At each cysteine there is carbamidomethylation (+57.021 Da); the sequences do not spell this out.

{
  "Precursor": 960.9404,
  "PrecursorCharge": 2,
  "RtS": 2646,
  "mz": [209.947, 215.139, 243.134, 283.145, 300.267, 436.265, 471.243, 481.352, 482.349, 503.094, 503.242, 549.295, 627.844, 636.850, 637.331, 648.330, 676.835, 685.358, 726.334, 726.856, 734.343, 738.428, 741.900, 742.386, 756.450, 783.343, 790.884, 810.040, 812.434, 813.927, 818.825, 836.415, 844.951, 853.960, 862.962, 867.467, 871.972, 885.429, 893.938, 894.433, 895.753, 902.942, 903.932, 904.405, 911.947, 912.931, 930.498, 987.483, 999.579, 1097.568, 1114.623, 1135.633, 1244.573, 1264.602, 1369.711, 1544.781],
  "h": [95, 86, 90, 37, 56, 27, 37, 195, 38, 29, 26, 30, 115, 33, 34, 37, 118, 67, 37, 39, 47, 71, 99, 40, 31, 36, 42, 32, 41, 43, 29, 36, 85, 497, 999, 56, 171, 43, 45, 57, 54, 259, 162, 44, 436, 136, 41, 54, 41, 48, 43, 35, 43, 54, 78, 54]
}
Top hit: EIIDAS(+79.97)DK(+4.03)EGMS(+79.97)PAK(+4.03)R(+6.02)
Confidence: 0.98
Other candidates: none found
Calculated mass: 1919.8648 Da
Species: Homo sapiens
Observed mass: 1919.866 Da
Residues the ladder does not order: E1-I2, A5-D7, K8-E9, G10-S12, P13-R16
Assignments: {"y4": 481.352, "y7": 836.415, "y9": 1097.568, "y9^2+": 549.295, "y13^2+": 783.343, "b2": 243.134, "b4": 471.243, "y7-98": 738.428, "y8-98": 867.467, "y9-98": 999.579, "y10-98": 1114.623, "y12-98^2+": 676.835, "y13-98^2+": 734.343, "y14-98^2+": 790.884, "b7-98": 726.334, "b9-98": 987.483, "a2": 215.139, "precursor-98^2+": 911.947}

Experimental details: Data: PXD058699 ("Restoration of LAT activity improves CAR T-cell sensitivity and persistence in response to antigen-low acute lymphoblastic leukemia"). Taxon: Homo sapiens. The protease here was trypsin. The spectra come from Q Exactive HF-X, and fragmentation was by HCD.